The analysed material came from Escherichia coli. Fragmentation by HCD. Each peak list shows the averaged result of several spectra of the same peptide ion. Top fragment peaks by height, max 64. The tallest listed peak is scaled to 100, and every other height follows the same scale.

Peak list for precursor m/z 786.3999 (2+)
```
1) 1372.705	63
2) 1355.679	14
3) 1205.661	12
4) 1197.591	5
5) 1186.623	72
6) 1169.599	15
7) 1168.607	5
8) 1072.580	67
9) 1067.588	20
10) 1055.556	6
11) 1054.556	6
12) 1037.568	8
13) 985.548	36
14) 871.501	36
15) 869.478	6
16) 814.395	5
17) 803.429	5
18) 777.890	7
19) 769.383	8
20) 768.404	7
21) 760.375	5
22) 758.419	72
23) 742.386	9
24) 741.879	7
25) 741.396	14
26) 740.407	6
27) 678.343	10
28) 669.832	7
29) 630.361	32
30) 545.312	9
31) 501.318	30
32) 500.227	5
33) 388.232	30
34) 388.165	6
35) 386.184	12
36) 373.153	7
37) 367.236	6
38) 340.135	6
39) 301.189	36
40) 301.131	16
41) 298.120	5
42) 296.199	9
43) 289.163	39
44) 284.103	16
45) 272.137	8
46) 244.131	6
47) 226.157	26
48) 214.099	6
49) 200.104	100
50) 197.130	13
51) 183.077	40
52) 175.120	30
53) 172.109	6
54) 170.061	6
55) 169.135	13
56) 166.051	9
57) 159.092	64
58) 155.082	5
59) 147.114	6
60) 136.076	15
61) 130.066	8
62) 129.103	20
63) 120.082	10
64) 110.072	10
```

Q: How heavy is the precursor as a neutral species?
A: In daltons, 1570.785, from (m/z − 1.00728) × 2.

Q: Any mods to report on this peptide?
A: No, none to report.

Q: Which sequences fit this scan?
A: AQWNSNIQELVNR - 0.99

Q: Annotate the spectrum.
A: y1 = 175.120 | y2 = 289.163 | y3 = 388.232 | y4 = 501.318 | y5 = 630.361 | y6 = 758.419 | y7 = 871.501 | y8 = 985.548 | y9 = 1072.580 | y10 = 1186.623 | y11 = 1372.705 | b2 = 200.104 | b3 = 386.184 | b4 = 500.227 | b7 = 814.395 | y2-NH3 = 272.137 | y6-H2O = 740.407 | y6-NH3 = 741.396 | y9-NH3 = 1055.556 | y10-H2O = 1168.607 | y10-NH3 = 1169.599 | y11-NH3 = 1355.679 | y11-NH3++ = 678.343 | y12-H2O++ = 741.879 | b2-NH3 = 183.077 | a2 = 172.109 | precursor-NH3++ = 777.890 | WN internal = 301.131 | WNS internal = 388.165 | imm(W) = 159.092 | y12-H2O++ isotope = 742.386